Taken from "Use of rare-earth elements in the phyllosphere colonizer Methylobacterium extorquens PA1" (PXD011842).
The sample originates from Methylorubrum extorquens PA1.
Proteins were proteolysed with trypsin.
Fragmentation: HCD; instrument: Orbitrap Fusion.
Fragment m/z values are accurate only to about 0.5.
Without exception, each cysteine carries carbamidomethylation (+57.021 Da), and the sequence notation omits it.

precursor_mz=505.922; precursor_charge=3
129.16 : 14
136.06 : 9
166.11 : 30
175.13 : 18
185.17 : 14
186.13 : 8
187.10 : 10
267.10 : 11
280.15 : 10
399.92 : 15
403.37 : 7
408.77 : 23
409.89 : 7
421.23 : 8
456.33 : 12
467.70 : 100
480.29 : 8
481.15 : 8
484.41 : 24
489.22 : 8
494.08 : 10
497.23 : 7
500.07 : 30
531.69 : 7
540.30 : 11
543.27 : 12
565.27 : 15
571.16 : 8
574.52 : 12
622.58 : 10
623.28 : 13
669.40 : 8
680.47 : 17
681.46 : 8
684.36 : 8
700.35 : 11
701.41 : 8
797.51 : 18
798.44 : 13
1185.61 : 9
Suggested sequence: DRDALEQEVERR
Certainty: confident
Could also be: none found
Molecular formula: C60H102N22O24; Calculated mass: 1514.7437 Da; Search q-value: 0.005; Order taken from the database: A4-L5, Q7-E8, V9-E10
What each peak is: [(467.70, "y(11)^3"), (166.11, "y(2)^2"), (500.07, "precursor-H2O^3"), (408.77, "y(6)^2"), (175.13, "y(1)"), (399.92, "y(6)-H2O^2"), (565.27, "y(9)^2"), (623.28, "y(10)^2"), (543.27, "a(5)"), (700.35, "b(6)"), (280.15, "y(4)^2"), (1185.61, "b(10)"), (571.16, "b(5)")]